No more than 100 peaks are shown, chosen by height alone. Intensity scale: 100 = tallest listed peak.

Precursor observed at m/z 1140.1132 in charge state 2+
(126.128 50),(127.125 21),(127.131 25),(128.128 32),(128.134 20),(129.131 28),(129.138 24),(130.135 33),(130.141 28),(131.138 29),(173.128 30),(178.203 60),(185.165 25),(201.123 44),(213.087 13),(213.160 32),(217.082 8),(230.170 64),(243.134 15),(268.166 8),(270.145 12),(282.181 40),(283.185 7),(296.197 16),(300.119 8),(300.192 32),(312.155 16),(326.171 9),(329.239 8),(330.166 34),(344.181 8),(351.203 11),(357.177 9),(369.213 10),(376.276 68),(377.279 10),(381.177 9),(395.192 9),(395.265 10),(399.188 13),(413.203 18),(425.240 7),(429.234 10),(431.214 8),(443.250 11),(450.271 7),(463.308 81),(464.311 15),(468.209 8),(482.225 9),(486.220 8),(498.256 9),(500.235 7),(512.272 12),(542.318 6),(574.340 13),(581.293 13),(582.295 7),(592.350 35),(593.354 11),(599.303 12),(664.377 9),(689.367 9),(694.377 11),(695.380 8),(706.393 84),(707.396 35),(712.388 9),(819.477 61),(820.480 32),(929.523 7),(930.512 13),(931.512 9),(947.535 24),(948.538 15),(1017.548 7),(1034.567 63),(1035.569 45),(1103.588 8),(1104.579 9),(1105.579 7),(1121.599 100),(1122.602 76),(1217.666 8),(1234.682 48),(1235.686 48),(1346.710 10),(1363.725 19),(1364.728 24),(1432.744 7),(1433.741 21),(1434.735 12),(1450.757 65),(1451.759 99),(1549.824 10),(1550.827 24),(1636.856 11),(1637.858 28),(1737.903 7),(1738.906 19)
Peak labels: 376.276 y1 | 463.308 y2 | 592.350 y3 | 706.393 y4 | 819.477 y5 | 947.535 y6 | 1034.567 y7 | 1121.599 y8 | 1234.682 y9 | 1363.725 y10 | 1450.757 y11 | 1549.824 y12 | 1636.856 y13 | 1737.903 y14 | 213.160 b2 | 300.192 b3 | 542.318 b5 | 574.340 y3-H2O | 689.367 y4-NH3 | 929.523 y6-H2O | 930.512 y6-NH3 | 1017.548 y7-NH3 | 1103.588 y8-H2O | 1104.579 y8-NH3 | 1217.666 y9-NH3 | 1346.710 y10-NH3 | 1432.744 y11-H2O | 1433.741 y11-NH3 | 282.181 b3-H2O | 395.265 b4-H2O | 712.388 b7-H2O | 185.165 a2 | 173.128 int(LS-CO) | 201.123 int(LS) | 217.082 int(SE) | 243.134 int(LE) | 312.155 int(SLE-H2O) | 326.171 int(LET-H2O) | 330.166 int(SLE) | 344.181 int(LET) | 357.177 int(LNE) | 429.234 int(VSEL) | 431.214 int(SLET) | 443.250 int(LSLE) | 230.170 tag ion | 126.128 reporter ion | 127.125 reporter ion | 127.131 reporter ion | 128.128 reporter ion | 128.134 reporter ion | 129.131 reporter ion | 129.138 reporter ion | 130.135 reporter ion | 130.141 reporter ion | 131.138 reporter ion | 283.185 b3-H2O M+1 | 377.279 y1 M+1 | 464.311 y2 M+1 | 593.354 y3 M+1 | 707.396 y4 M+1 | 820.480 y5 M+1 | 931.512 y6-NH3 M+1 | 948.538 y6 M+1 | 1035.569 y7 M+1 | 1105.579 y8-NH3 M+1 | 1122.602 y8 M+1 | 1235.686 y9 M+1 | 1364.728 y10 M+1 | 1434.735 y11-NH3 M+1 | 1451.759 y11 M+1
Best candidate: VLSLETSVSELSSQLNESK[TMT6plex]
Estimated confidence: 99%
Next best: none
Formula: C94[13C]4H168N23[15N]O37 | Theoretical neutral mass: 2278.2107 Da | Cleavages seen: 16 of 18 | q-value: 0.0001 | Species: Mus musculus | Measured neutral mass: 2278.212 Da | Stretches of unproven order: V1-L2, L4-E5

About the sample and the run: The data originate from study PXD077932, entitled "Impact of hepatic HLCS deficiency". The sample is from Mus musculus. Conditions of this sample: run type: fraction series; material: liver; genotype: Hlcs floxed; time: 24 h fasted; tmt mix: eGFP-injected control and iCre-injected Hlcs liver knockout; fraction: 1. Digested with trypsin. Recorded with HCD fragmentation (instrument: Orbitrap Fusion Lumos).